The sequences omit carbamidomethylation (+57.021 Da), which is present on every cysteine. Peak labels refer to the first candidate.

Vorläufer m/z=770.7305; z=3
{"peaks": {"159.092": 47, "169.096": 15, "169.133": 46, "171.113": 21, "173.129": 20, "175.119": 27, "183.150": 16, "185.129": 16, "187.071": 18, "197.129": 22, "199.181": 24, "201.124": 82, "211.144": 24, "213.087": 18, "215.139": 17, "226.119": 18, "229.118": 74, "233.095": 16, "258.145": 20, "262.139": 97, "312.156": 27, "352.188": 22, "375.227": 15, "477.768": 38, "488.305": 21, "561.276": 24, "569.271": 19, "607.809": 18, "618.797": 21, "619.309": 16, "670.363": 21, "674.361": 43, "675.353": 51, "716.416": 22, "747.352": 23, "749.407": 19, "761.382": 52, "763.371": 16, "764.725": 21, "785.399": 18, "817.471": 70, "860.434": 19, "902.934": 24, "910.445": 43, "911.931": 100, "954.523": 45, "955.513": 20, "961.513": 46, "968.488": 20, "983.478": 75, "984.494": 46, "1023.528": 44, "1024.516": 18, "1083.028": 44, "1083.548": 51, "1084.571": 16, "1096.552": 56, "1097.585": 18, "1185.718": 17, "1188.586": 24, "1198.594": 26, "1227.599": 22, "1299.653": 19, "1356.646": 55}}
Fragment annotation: 262.14: y2 +DK, 375.23: y3 +L, 488.31: y4 +L, 716.42: y6 +LD, 817.47: y7 +T, 954.52: y8 +H, 477.77: y8^2+, 1083.55: y9 +E, 607.81: y10^2+ +M, 670.36: y17^3+, 187.07: b2 +EG, 983.48: b9, 1096.55: b10 +L, 1227.60: b11 +M, 1356.65: b12 +E, 747.35: b13^2+ +H, 911.93: b16^2+ +TLD, 968.49: b17^2+ +L, 763.37: y13-H2O^2+, 749.41: b7-H2O, 902.93: b16-H2O^2+, 764.73: prec-H2O^3+, 169.13: int PV-CO, 197.13: int PV, 201.12: int DL-CO, 215.14: int TL, 229.12: int DL
Peptide matches:
  EGDLRPVSELMEHTLDLLDK (confidence 99%)
PTMs: none
Matched intensity: 53%
Bonds covered: 11 of 19
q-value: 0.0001
Taxon: Myxococcus xanthus
Residues whose order the peaks leave open: E1-G2, L4-E9, L15-D16, D19-K20

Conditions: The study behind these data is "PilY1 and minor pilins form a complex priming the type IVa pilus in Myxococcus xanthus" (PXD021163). Organism of origin: Myxococcus xanthus DK 1622. Sample details: strain: DK1622 derivative. Proteolysis: trypsin. Recorded on Q Exactive.